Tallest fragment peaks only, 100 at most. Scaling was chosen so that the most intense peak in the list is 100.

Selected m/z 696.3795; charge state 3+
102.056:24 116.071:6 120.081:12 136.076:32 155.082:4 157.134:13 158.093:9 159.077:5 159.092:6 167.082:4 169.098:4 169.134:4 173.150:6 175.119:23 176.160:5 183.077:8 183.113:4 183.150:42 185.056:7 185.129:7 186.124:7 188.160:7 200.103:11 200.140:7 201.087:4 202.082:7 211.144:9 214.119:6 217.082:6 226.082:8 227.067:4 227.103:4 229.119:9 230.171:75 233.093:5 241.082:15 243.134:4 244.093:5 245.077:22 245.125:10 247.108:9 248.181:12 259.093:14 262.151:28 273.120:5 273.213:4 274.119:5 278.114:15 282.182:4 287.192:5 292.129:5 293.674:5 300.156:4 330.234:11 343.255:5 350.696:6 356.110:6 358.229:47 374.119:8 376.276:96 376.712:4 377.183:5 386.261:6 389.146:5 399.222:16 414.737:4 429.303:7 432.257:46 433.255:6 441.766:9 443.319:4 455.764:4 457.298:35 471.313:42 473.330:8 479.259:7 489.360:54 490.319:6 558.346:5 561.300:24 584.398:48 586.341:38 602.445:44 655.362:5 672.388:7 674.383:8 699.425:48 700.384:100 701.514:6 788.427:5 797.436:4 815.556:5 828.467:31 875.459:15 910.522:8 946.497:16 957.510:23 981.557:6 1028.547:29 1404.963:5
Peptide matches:
1. (tmt)-QLLDEEAIASNIEGISR	0.99
Chemical formula: C86[13C]4H152N23[15N]O32; Calculated mass: 2086.1109 Da; Precursor error: +2.8 ppm; Matched intensity: 39%; Cleavages seen: 15 of 16; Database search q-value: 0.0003; Neutral mass: 2086.117 Da; Residues the ladder does not order: G14-I15
Annotated peaks:
ion	m/z
immonium E	102.056
y1-NH3	158.093
y1	175.119
intact tag	230.171
y2-NH3	245.125
y2	262.151
internal ASN	273.120
internal IEG	300.156
a1	330.234
internal DEE-H2O	356.110
b1	358.229
internal DEE	374.119
y4	432.257
a2	443.319
b2	471.313
y5	561.300
b3	584.398
y6	674.383
b4	699.425
y7	788.427
b5	828.467
y8	875.459
y9	946.497
b6	957.510
b7	1028.547

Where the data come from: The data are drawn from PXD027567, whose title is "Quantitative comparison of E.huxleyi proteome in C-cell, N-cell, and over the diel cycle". The analysed material came from Emiliania huxleyi. Cells sonicated in SDS buffer, FASP/on-filter tryptic digest, TMT labelling, C18 desalting; nanoLC (EASY-nLC 1000, C18, 4 h gradient) on Q Exactive HF. Proteolysis: trypsin. The instrument in this experiment was Q Exactive HF; ions were fragmented by HCD.